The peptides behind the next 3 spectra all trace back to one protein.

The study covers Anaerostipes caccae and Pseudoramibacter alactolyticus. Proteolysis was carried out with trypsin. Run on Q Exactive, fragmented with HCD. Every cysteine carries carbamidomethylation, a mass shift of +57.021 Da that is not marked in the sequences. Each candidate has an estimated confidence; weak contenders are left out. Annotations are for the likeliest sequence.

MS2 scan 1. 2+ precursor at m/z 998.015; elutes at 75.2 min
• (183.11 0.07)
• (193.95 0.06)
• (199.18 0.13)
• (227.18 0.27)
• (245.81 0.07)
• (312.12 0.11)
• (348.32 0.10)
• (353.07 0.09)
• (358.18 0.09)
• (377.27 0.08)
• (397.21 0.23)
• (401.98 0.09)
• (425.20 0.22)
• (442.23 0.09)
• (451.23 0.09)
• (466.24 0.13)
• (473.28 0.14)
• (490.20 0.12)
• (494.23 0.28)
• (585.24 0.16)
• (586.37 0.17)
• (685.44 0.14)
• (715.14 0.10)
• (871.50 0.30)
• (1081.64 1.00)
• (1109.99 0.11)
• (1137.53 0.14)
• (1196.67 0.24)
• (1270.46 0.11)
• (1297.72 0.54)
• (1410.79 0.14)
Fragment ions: 312.12 -> b3 | 397.21 -> a4 | 425.20 -> b4 | 473.28 -> y4 | 490.20 -> int. CITD | 585.24 -> b5 | 586.37 -> y5 | 685.44 -> y6 | 871.50 -> y8 | 1081.64 -> y10 | 1196.67 -> y11 | 1297.72 -> y12 | 1410.79 -> y13
Assignment: (-17.03)-QAELCITDPIGEVLGQIR
ID confidence: confident, 99%

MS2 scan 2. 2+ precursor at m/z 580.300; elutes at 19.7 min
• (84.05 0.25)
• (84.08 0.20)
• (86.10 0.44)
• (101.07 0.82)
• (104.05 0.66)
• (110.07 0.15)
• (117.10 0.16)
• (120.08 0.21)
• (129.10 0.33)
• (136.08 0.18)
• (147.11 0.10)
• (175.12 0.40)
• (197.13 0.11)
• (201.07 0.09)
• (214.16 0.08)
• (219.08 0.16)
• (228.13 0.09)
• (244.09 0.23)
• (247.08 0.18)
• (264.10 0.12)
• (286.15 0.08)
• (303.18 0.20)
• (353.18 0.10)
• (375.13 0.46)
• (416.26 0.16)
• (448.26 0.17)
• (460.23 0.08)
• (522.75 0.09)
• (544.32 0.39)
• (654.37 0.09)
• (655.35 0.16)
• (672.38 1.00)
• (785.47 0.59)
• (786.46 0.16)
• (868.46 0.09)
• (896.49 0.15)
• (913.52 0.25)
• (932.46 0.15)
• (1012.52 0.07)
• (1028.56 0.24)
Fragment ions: 84.05 -> immonium Q-NH3 | 86.10 -> immonium L/I | 101.07 -> immonium Q | 104.05 -> immonium M | 175.12 -> y1 | 219.08 -> a2 | 244.09 -> int. DQ | 247.08 -> b2 | 286.15 -> y2-NH3 | 303.18 -> y2 | 375.13 -> b3 | 416.26 -> y3 | 544.32 -> y4 | 655.35 -> y5-NH3 | 672.38 -> y5 | 785.47 -> y6 | 896.49 -> y7-NH3 | 913.52 -> y7 | 1028.56 -> y8
Assignment: MDQIQQLQR
ID confidence: confident, 99%

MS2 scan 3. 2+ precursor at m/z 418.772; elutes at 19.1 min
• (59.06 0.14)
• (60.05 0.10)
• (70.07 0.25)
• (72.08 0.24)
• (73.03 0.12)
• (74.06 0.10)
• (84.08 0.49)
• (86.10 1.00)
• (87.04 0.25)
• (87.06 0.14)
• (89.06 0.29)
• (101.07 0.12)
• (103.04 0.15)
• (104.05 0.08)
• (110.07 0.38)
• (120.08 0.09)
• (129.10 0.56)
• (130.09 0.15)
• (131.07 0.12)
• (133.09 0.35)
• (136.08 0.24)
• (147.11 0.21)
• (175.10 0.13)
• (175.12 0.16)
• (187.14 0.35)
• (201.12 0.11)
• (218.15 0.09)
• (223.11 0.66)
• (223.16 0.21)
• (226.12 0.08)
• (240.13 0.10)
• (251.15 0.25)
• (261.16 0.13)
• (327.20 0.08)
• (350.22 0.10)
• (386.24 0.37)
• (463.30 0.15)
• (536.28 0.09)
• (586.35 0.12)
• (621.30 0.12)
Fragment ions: 72.08 -> immonium V | 84.08 -> immonium K-NH3 | 86.10 -> immonium L/I | 87.06 -> immonium N | 110.07 -> immonium H | 129.10 -> y1-H2O | 130.09 -> y1-NH3 | 147.11 -> y1 | 223.16 -> a2 | 251.15 -> b2 | 261.16 -> y2 | 350.22 -> b3 | 463.30 -> b4
Assignment: HLVLINK
ID confidence: confident, 99%

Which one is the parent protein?
NAD-dependent protein deacetylase (cobB, B0MBI7, Anaerostipes caccae).

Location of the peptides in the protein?
MDQIQQLQR (1-9), HLVLINK (208-214), QAELCITDPIGEVLGQIR (222-239).

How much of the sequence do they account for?
The peptides cover 34 of the 242 residues, i.e. 14%.